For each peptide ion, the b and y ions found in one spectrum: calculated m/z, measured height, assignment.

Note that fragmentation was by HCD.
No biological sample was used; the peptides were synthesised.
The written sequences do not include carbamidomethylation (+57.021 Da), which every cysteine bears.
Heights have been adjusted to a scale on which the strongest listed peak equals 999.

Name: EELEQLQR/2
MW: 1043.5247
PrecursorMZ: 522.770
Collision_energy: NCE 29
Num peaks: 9
175.119 380 y1
259.092 320 b2
303.178 430 y2
393.727 130 y6++
416.262 529 y3
544.320 999 y4
673.363 919 y5
786.447 779 y6
915.489 30 y7

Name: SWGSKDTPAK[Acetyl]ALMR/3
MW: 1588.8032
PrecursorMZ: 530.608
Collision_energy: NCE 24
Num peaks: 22
175.119 20 y1
274.119 200 b2
306.159 30 y2
330.697 40 y5++
414.742 90 y7++
419.243 70 y3
430.201 10 b8++
465.266 10 y8++
490.281 180 y4
550.772 40 b10++
586.291 40 b11++
586.826 20 y10++
630.342 40 y11++
658.853 999 y12++
660.386 90 y5
731.423 40 y6
751.893 20 y13++
762.342 60 b7
828.476 60 y7
929.524 20 y8
930.432 20 b9
1044.551 30 y9

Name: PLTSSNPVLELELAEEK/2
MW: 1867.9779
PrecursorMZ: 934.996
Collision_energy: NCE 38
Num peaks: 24
147.113 230 y1
211.144 999 b2
276.155 290 y2
312.192 569 b3
399.224 140 b4
405.198 200 y3
476.235 440 y4
486.256 100 b5
589.319 450 y5
600.299 220 b6
635.350 80 y11++
697.352 80 b7
718.362 270 y6
796.420 90 b8
831.446 380 y7
909.504 70 b9
960.488 280 y8
1038.547 80 b10
1073.573 330 y9
1172.641 70 y10
1269.694 519 y11
1383.737 40 y12
1470.769 30 y13
1658.848 40 y15

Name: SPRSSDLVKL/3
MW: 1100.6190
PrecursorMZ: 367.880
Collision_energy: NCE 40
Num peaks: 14
132.102 170 y1
171.100 60 b3++
185.092 40 b2
214.616 60 b4++
258.132 10 b5++
260.197 869 y2
315.646 20 b6++
341.193 250 b3
359.265 180 y3
428.225 250 b4
472.349 30 y4
515.257 100 b5
630.284 999 b6
743.368 60 b7

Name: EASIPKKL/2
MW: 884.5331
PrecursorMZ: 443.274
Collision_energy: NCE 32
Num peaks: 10
132.102 100 y1
201.087 100 b2
243.176 70 y4++
260.197 460 y2
288.119 100 b3
388.292 80 y3
485.345 999 y4
598.429 110 y5
685.461 130 y6
754.446 50 b7

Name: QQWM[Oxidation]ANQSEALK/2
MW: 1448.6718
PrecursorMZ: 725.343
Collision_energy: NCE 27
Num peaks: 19
147.113 350 y1
257.124 450 b2
260.197 230 y2
331.234 280 y3
443.204 110 b3
460.277 120 y4
504.245 80 y9++
547.309 260 y5
590.239 50 b4
597.285 529 y10++
675.367 220 y6
775.319 30 b6
789.410 549 y7
860.447 999 y8
903.378 20 b7
1007.483 519 y9
1190.490 20 b10
1193.562 619 y10
1303.574 20 b11

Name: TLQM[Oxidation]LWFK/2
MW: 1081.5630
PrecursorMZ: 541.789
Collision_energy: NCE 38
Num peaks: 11
147.113 609 y1
215.139 350 b2
294.181 999 y2
343.198 100 b3
480.261 629 y3
490.233 70 b4
593.345 360 y4
603.317 20 b5
740.380 210 y5
868.439 220 y6
981.523 20 y7

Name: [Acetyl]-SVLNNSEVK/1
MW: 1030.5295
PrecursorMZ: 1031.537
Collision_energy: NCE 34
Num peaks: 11
229.118 440 b2
246.181 400 y2
342.202 999 b3
375.224 230 y3
456.245 380 b4
462.256 599 y4
570.288 509 b5
576.299 470 y5
657.320 480 b6
690.342 430 y6
803.426 200 y7